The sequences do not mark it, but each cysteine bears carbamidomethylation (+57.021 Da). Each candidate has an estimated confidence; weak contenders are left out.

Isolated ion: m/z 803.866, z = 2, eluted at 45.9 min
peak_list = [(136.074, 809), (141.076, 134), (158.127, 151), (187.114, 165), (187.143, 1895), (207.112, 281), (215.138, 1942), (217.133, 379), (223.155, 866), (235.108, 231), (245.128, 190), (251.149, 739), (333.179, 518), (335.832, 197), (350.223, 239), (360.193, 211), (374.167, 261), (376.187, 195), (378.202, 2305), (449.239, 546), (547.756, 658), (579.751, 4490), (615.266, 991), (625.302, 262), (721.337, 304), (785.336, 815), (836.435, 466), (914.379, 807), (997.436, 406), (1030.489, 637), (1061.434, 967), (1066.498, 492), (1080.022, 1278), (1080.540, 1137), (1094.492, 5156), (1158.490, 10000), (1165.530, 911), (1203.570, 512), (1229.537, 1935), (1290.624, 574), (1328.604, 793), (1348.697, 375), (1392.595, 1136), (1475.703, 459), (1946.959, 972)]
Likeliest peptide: TLYAPFECTTTM[+15.9949]R
Probability correct: 0.99
Mods: oxidation on M12
Theoretical neutral mass: 1605.7167 Da
Share of listed intensity explained: 77%
Bonds covered: 7 of 12
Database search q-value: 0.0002
Observed mass: 1605.717 Da
Fragment ions:
136.074  imm Y
187.143  a2
207.112  internal-YA-CO
215.138  b2
217.133  internal-PF-CO
235.108  internal-YA
245.128  internal-PF
360.193  b3-H2O
378.202  b3
449.239  b4
579.751  y9++
615.266  y10++
625.302  y5
785.336  y6
914.379  y7
997.436  y8-CH4SO
1061.434  y8
1094.492  y9-CH4SO
1158.490  y9
1165.530  y10-CH4SO
1229.537  y10
1328.604  y11-CH4SO
1392.595  y11

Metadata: The sample derives from Drosophila melanogaster. Affinity purification coupled to mass spectrometry was used to identify proteins associated with four Polycomb Response Element DNA-binding factors (Combgap, Psq, Zeste and Adf1) in Drosophila. Nuclear extracts from S2 cells were immunoprecipitated with polyclonal antibodies against each factor or with non-immune rabbit IgG as a control, each in triplicate. Conditions of this sample: strain: S2 cells; material: nuclear extract; extract: immunoprecipitation eluate. The digestion used trypsin. Acquisition was done on Orbitrap Fusion Lumos.